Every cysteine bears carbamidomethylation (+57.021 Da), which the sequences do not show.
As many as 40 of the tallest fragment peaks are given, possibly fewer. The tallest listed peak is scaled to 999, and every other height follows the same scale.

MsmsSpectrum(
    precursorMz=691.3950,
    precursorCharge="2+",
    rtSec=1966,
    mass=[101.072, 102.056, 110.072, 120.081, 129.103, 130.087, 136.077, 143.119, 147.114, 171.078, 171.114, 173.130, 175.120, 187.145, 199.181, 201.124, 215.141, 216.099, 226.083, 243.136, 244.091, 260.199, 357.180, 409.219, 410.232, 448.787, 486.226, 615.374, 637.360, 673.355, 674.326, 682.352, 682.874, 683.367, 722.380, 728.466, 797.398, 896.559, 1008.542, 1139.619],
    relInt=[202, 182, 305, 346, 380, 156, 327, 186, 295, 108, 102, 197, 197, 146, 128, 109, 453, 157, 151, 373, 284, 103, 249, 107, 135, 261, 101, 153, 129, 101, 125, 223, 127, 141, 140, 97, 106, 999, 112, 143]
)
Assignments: y1 +K at 147.114; y2 +L at 260.199; y5 +QQV at 615.374; y6 +I at 728.466; y8 +PA at 896.559; y8++ at 448.787; b2 +LE at 243.136; b3 +N at 357.180; b4 +E at 486.226; y1-H2O at 129.103; y1-NH3 at 130.087; a2 at 215.141; precursor-NH3++ at 682.874; Imm-Q at 101.072; Imm-E at 102.056
Putative IDs:
1) LENEPAIQQVLK [confident]
Modified residues: none
Formula: C61H104N16O20
Calculated monoisotopic mass: 1380.7613 Da
Backbone bonds with an ion: 7 of 11
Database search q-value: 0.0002
Protein match: Peroxisomal acyl-coenzyme A oxidase 2 (ACOX2, Q99424)
Location: 562-573
Protein's organism: Homo sapiens
Measured neutral mass: 1380.775 Da
Stretches of unproven order: L1-E2, P5-A6, Q8-V10

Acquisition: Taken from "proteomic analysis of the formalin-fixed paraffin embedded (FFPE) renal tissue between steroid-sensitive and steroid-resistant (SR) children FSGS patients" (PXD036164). The sample originates from Homo sapiens. Digestion enzyme: trypsin. Precursors were fragmented using HCD; instrument: Q Exactive HF.